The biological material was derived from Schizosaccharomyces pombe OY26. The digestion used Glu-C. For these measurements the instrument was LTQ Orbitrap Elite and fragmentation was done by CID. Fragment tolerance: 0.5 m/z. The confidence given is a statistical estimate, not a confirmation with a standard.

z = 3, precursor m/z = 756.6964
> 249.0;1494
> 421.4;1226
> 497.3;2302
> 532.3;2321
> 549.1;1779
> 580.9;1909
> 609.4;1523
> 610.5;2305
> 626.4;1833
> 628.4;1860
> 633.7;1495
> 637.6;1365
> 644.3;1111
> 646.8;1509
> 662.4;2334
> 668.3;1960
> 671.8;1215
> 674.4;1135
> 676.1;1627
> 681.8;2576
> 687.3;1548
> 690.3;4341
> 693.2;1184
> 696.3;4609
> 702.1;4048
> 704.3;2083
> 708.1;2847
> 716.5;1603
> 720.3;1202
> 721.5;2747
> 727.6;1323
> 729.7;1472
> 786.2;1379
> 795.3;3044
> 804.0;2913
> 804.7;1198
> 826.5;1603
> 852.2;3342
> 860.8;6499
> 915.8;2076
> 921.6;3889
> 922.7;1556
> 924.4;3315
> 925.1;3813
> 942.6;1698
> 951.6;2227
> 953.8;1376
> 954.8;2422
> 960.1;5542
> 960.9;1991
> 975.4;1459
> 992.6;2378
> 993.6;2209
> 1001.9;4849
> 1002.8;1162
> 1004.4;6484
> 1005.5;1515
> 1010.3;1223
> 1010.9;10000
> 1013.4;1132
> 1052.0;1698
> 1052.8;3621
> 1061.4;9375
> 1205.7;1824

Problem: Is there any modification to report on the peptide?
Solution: None.

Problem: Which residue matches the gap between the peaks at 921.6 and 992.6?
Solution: Gap 71.0: alanine (A), residue mass 71.0.

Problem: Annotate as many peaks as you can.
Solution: 249.0 = y2, 421.4 = y4, 662.4 = y6, 1205.7 = y11, 721.5 = b7, 921.6 = b9, 992.6 = b10, 646.8 = b13^2+, 804.0 = b16^2+, 860.8 = b17^2+, 924.4 = b18^2+, 960.1 = b19^2+, 1010.9 = b20^2+, 1061.4 = b21^2+, 580.9 = b12-H2O^2+, 532.3 = b11^2+ or y5-NH3, 704.3 = b14^2+ or b7-NH3, 975.4 = y19^2+ or b10-NH3, 922.7 = b9 isotope

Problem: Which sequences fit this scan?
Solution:
* GDFSSARTVAADNNSLLQATTE (prob. 0.99)

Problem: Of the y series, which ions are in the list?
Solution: y2, y4, y6 and y11.

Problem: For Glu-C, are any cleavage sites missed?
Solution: The peptide contains none.